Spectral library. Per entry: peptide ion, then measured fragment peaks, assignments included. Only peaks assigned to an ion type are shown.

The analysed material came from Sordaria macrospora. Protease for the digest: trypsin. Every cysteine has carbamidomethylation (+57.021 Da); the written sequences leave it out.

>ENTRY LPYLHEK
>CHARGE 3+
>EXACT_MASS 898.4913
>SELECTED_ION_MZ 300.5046
86.097 1.00 immonium L/I
70.066 0.84 immonium P
689.360 0.22 y5
233.128 0.21 internal-PY-CO
413.214 0.17 y3
526.299 0.16 y4
84.081 0.13 immonium K-NH3
110.071 0.12 immonium H
267.109 0.10 internal-HE
251.151 0.10 internal-LH
136.076 0.09 immonium Y
129.102 0.09 y1-H2O
261.124 0.07 internal-PY
147.113 0.07 y1
276.156 0.06 y2
258.145 0.06 y2-H2O
130.086 0.05 y1-NH3
380.192 0.05 internal-LHE
393.711 0.05 y6²⁺
543.256 0.03 internal-YLHE
395.205 0.03 y3-H2O
374.203 0.02 b3
102.056 0.02 immonium E
84.045 0.01 immonium E-H2O
249.097 0.01 internal-HE-H2O
Probability correct: 99%

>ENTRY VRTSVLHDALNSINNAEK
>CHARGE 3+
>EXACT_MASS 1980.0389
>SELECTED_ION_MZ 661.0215
908.493 1.00 b8
656.409 0.74 b6
979.532 0.60 b9
889.439 0.33 y8
793.461 0.24 b7
1188.589 0.17 y11
1073.554 0.16 y10
775.398 0.16 y7
628.411 0.15 a6
1206.657 0.14 b11
543.323 0.13 b5
1293.688 0.13 b12
1002.522 0.11 y9
638.843 0.11 b12-NH3²⁺
575.278 0.11 y5
1092.615 0.10 b10
688.364 0.08 y6
147.113 0.08 y1
253.094 0.07 internal-HD
951.532 0.05 a9
765.472 0.05 a7
638.346 0.05 b12-H2O²⁺
695.384 0.05 b13-NH3²⁺
258.146 0.04 y2-H2O
1064.628 0.04 a10
276.156 0.04 y2
872.410 0.04 y8-NH3
347.194 0.03 y3
655.340 0.02 precursor-NH3³⁺
239.150 0.02 b2-NH3
461.237 0.02 y4
760.918 0.02 b14²⁺
229.093 0.02 internal-NN
663.327 0.01 y12²⁺
228.133 0.01 internal-LN
Probability correct: 99%

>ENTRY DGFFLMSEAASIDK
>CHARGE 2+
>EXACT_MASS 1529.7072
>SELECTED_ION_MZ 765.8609
120.078 1.00 immonium F
320.123 0.51 b3
951.440 0.47 y9
820.401 0.38 y8
1064.526 0.30 y10
604.328 0.15 y6
467.191 0.13 b4
462.256 0.13 y4
733.363 0.10 y7
533.292 0.09 y5
262.140 0.09 y2
233.165 0.08 internal-FL-CO
147.113 0.07 y1
129.102 0.07 y1-H2O
261.160 0.06 internal-FL
292.129 0.05 a3
288.119 0.05 internal-SEA
173.056 0.04 b2
359.154 0.04 internal-SEAA
201.123 0.04 internal-SI
375.225 0.04 y3
173.128 0.03 internal-SI-CO
439.195 0.03 a4
130.086 0.02 y1-NH3
352.163 0.02 internal-GFF
Probability correct: 99%

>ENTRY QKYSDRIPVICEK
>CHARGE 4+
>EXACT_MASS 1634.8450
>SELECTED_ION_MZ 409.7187
549.269 1.00 y4
436.185 0.99 y3
874.436 0.62 b7-NH3
129.102 0.41 y1-H2O
891.464 0.40 b7
1069.569 0.31 b9-H2O
970.504 0.26 b8-H2O
258.145 0.26 y2-H2O
240.133 0.24 b2-NH3
437.237 0.22 b7-H2O²⁺
276.155 0.18 y2
290.079 0.18 internal-CE
147.113 0.18 y1
262.086 0.16 internal-CE-CO
136.075 0.16 immonium Y
130.086 0.14 y1-NH3
419.159 0.14 y3-NH3
381.182 0.12 b6-NH3²⁺
418.174 0.11 y3-H2O
239.150 0.10 b2-H2O
133.043 0.09 immonium C(cam)
971.494 0.09 b8-NH3
522.227 0.08 internal-YSDR
690.352 0.08 y11²⁺
274.121 0.08 internal-IC
535.790 0.07 b9-NH3²⁺
745.382 0.07 y6
544.294 0.05 b9²⁺
648.336 0.04 y5
1070.556 0.03 b9-NH3
389.694 0.03 b6²⁺
272.071 0.03 internal-CE-H2O
608.817 0.02 y10²⁺
Probability correct: 99%

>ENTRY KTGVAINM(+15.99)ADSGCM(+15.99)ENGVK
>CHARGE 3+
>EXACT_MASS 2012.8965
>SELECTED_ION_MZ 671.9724
933.405 1.00 y9-CH4SO
684.403 0.97 b7
570.361 0.95 b6
1112.421 0.80 y10
910.365 0.78 y8
1048.425 0.73 y10-CH4SO
997.398 0.71 y9
831.434 0.67 b8
147.110 0.55 y1
853.357 0.43 y7
457.276 0.41 b5
693.317 0.41 y6
262.085 0.38 internal-NM(+15.99)
448.150 0.32 internal-NM(+15.99)AD
303.202 0.31 y3
386.239 0.30 b4
546.284 0.27 y5
417.244 0.27 y4
157.133 0.21 internal-AI-CO
1095.426 0.17 y10-NH3
629.326 0.15 y6-CH4SO
228.134 0.13 internal-IN
789.349 0.13 y7-CH4SO
667.381 0.12 b7-NH3
980.393 0.12 y9-NH3
329.181 0.12 internal-TGVA
258.145 0.08 internal-TGV
213.123 0.08 b2-NH3
185.130 0.07 internal-AI
240.136 0.07 internal-TGV-H2O
Probability correct: 99%